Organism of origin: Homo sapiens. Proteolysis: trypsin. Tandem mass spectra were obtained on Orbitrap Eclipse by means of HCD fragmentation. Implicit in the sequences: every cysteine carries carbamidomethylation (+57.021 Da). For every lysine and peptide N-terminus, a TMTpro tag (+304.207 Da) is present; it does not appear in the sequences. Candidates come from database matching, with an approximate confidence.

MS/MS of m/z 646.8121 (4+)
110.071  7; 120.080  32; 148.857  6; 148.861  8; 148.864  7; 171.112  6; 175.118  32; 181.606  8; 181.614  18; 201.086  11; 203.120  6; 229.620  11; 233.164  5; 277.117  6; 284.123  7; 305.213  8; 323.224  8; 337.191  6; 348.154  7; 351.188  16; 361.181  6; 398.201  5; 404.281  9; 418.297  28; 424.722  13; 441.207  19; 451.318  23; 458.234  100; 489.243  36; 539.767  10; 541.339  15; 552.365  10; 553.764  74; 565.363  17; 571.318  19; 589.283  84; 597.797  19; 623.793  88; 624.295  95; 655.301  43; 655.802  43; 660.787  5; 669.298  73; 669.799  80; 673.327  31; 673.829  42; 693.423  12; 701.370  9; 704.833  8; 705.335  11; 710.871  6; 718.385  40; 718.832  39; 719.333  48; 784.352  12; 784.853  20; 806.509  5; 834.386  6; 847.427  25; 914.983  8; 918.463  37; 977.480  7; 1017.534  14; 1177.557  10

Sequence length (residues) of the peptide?
The peptide has 19 residues.

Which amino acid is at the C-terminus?
Arginine, symbol R.

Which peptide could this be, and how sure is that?
* VHCFEEACVMVAEFIPADR - 0.99

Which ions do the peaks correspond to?
175.118 y1
361.181 y3
458.234 y4
229.620 y4++
571.318 y5
718.385 y6
847.427 y7
918.463 y8
1017.534 y9
404.281 b1
541.339 b2
701.370 b3
351.188 b3++
424.722 b4++
977.480 b5
489.243 b5++
553.764 b6++
1177.557 b7
589.283 b7++
669.298 b8++
718.832 b9++
784.352 b10++
441.207 y4-NH3
171.112 internal-VA
201.086 internal-EA
277.117 internal-FE
284.123 internal-PAD
348.154 internal-AEF
110.071 imm. H
120.080 imm. F
305.213 whole tag
669.799 b8++ M+1
719.333 b9++ M+1
784.853 b10++ M+1